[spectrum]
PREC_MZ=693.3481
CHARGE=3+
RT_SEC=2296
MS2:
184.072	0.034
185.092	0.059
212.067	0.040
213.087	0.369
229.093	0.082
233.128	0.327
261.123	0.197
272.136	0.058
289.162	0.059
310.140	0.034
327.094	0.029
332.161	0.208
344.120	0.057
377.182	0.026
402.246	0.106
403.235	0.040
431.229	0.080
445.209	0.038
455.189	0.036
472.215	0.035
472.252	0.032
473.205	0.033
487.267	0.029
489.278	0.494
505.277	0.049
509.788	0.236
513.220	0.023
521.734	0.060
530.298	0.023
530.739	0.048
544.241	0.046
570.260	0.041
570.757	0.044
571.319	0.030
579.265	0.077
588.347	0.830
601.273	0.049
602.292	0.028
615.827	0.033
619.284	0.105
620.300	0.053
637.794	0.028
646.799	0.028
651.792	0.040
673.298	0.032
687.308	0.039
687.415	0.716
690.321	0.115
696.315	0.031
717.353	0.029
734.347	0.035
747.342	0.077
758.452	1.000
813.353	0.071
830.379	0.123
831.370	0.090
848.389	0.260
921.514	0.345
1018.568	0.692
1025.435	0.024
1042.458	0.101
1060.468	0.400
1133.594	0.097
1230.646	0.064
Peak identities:
758.452: y7
588.347: y5
687.415: y6
1018.568: y9
489.278: y4
1060.468: b10
213.087: internal-PD
921.514: y8
233.128: internal-PY-CO
848.389: b8
509.788: y9²⁺
332.161: internal-PYA
261.123: internal-PY
830.379: b8-H2O
690.321: b6
402.246: y3
619.284: b5
1042.458: b10-H2O
1133.594: y10
831.370: b8-NH3
229.093: b2
431.229: internal-PYAV
747.342: b7
579.265: b11²⁺
1230.646: y11
521.734: b10-H2O²⁺
289.162: y2
185.092: internal-PD-CO
272.136: y2-NH3
344.120: b3
601.273: b5-H2O
530.739: b10²⁺
544.241: internal-PDPYA
570.757: b11-H2O²⁺ iso1
570.260: b11-H2O²⁺
212.067: b2-NH3
651.792: b12-H2O²⁺
687.308: b13-H2O²⁺
455.189: b4-NH3
472.215: b4
310.140: internal-PDP
473.205: internal-PDPY
615.827: y11²⁺
472.252: y4-NH3
673.298: b6-NH3
696.315: b13²⁺
571.319: y5-NH3
327.094: b3-NH3
377.182: internal-FAGT
530.298: internal-PYAVV
Candidates, best first:
1) NNDKFAGTPDPYAVVSLNR | 99%
Theoretical neutral mass: 2077.0229 Da
Precursor error: -0.2 ppm
Intensity explained: 94%
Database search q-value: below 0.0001
Source protein: Putative lipid-binding protein (CTHT_0056130, G0SC68)
Location: 454-472

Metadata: Taxonomy: Thermochaetoides thermophila. Digested with trypsin. Measured on Orbitrap Fusion Lumos (HCD).